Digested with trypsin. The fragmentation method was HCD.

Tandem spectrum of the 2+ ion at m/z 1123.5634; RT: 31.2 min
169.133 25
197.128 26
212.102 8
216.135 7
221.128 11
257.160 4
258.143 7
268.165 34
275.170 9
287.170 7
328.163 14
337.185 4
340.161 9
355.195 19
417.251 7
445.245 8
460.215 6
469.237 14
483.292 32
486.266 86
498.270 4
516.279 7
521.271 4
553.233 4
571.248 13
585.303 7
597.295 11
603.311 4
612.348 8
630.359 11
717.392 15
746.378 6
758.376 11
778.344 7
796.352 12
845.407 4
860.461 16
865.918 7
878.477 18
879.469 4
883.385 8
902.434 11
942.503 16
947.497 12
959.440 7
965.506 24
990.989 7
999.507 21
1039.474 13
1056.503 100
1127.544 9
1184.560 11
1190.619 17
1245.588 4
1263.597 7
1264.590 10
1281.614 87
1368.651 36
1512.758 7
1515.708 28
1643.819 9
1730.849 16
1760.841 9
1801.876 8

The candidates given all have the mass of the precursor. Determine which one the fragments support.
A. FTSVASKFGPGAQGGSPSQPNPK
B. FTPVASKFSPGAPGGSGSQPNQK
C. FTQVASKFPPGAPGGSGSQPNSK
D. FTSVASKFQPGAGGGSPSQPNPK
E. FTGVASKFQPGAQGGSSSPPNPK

(B)

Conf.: 99%
Explained peaks: y2 (275.170); y4 (486.266); y7 (758.376); y8 (845.407); y9 (902.434); y10 (959.440); y11 (1056.503); y12 (1127.544); y13 (1184.560); y14 (1281.614); y15 (1368.651); y16 (1515.708); y17 (1643.819); y18 (1730.849); y18²⁺ (865.918); y19 (1801.876); y21²⁺ (999.507); b4 (445.245); b5 (516.279); b6 (603.311); b8 (878.477); b9 (965.506); b12 (1190.619); b19 (1760.841); y2-H2O (257.160); y2-NH3 (258.143); y4-NH3 (469.237); y5-NH3 (597.295); y11-NH3 (1039.474); y14-H2O (1263.597); y14-NH3 (1264.590); y21-NH3²⁺ (990.989); b3-H2O (328.163); b5-H2O (498.270); b6-H2O (585.303); b8-H2O (860.461); b9-H2O (947.497); a2 (221.128); a4 (417.251); PV-CO internal (169.133); PV internal (197.128); PN internal (212.102); SK internal (216.135); PVA internal (268.165); ASK internal (287.170); QPN internal (340.161); PVAS internal (355.195); PVASK internal (483.292); PVASKF internal (630.359)